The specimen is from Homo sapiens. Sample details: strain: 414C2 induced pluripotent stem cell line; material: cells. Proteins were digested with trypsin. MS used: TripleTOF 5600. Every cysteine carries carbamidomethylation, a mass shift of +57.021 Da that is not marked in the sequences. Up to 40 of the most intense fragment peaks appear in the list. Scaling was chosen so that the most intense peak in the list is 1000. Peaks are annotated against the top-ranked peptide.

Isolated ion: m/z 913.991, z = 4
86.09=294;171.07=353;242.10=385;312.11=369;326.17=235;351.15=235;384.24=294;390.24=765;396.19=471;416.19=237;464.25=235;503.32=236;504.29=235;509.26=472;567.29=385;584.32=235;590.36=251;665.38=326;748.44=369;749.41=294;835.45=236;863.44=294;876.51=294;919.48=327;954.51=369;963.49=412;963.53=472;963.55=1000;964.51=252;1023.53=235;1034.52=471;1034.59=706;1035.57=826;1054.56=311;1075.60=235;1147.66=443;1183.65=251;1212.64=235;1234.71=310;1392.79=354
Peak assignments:
mz,ion
504.29,y4
863.44,y7
1075.60,y9
1212.64,y10
1023.53,y19²⁺
396.19,b4
665.38,b7
835.45,b9
Possible identities:
1) [-17.0265]-QLGNLGVLGITAPVQYGGSGLGYLEHVLVMEEISR, probability 60%
2) TSANPLSTLSSHLSQQLAAAAGLAQSLASQSASISGVK, probability 10%
The evidence is split between these peptides.
Precursor neutral mass: 3651.935 Da